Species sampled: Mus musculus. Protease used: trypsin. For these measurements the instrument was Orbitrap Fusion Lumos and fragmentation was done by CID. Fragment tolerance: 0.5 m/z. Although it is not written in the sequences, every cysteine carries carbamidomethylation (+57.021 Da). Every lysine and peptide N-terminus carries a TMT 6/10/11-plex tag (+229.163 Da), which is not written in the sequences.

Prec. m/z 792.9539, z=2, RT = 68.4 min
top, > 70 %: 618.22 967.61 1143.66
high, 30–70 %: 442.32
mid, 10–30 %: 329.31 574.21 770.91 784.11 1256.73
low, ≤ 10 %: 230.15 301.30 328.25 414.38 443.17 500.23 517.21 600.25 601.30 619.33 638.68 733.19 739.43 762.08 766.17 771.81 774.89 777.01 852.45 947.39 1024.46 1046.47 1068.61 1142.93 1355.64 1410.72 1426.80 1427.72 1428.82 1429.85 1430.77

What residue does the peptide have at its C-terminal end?
R, that is, arginine.

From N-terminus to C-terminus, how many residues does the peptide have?
It contains 12 residues.

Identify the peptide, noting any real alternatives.
VLPVTLDTPMNR
Probability correct: 99%

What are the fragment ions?
a_1 = 301.30; b_1 = 329.31; a_2 = 414.38; b_2 = 442.32; b_2 13C = 443.17; y_4-NH3 = 500.23; y_4 = 517.21; y_5-H2O = 600.25; y_5 = 618.22; y_5 13C = 619.33; b_4 = 638.68; y_6 = 733.19; b_5 = 739.43; p-H2O++ = 784.11; b_6 = 852.45; y_8 = 947.39; b_7 = 967.61; y_9 = 1046.47; b_8 = 1068.61; y_10 = 1143.66; y_11 = 1256.73; b_11 = 1410.72

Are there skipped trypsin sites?
There are none.